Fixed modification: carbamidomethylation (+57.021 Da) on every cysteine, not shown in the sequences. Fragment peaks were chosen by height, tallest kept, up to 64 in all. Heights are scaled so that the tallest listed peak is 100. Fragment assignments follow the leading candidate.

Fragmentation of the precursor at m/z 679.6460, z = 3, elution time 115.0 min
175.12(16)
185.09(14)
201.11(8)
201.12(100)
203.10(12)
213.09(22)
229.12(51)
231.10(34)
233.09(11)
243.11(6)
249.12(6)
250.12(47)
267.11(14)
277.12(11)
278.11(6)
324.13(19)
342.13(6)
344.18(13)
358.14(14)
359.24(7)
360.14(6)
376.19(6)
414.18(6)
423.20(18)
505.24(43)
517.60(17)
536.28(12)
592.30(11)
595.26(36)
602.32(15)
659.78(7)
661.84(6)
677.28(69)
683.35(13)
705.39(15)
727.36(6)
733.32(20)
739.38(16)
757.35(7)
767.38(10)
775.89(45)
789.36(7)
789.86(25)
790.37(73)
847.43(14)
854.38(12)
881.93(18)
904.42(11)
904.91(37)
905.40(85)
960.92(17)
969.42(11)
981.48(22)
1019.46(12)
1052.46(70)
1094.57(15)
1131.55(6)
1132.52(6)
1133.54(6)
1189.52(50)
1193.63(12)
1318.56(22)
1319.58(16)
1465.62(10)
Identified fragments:
a2 201.12
y8 905.40
y7 790.37
y9 1052.46
y6 677.28
b2 229.12
y10 1189.52
y4 505.24
y15++ 904.91
y10++ 595.26
int(ET) 231.10
y13++ 789.86
int(ET-H2O) 213.09
y11 1318.56
y12++ 733.32
y16-NH3++ 960.92
y1 175.12
int(EH) 267.11
int(TEL) 344.18
int(ET-CO) 203.10
y14++ 854.38
int(FE) 277.12
y16++ 969.42
y12 1465.62
y11++ 659.78
b9 1132.52
y3 376.19
int(FE-CO) 249.12
int(FEH) 414.18
int(ETE-H2O) 342.13
int(ETE) 360.14
Putative peptide: VETELFEHFDIGDENSR
P(correct): 99%
Mods: none
Chemical formula: C88H129N23O33
Mass error: +1.9 ppm
Share of listed intensity explained: 66%
Bonds covered: 14 of 16
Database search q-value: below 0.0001
Protein: Glutamate--cysteine ligase (B9G79_00885, A0A1Z3N419)
Residues: 222-238
Measured neutral mass: 2035.916 Da

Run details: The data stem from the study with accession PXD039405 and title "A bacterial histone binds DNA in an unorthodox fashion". Recorded for this sample: organism: Bdellovibrio bacteriovorus; material: cells; extract: whole cell extract; method: Q Exactive, HCD, 120 min gradient. Proteins were digested with trypsin. Ion dissociation was performed by HCD.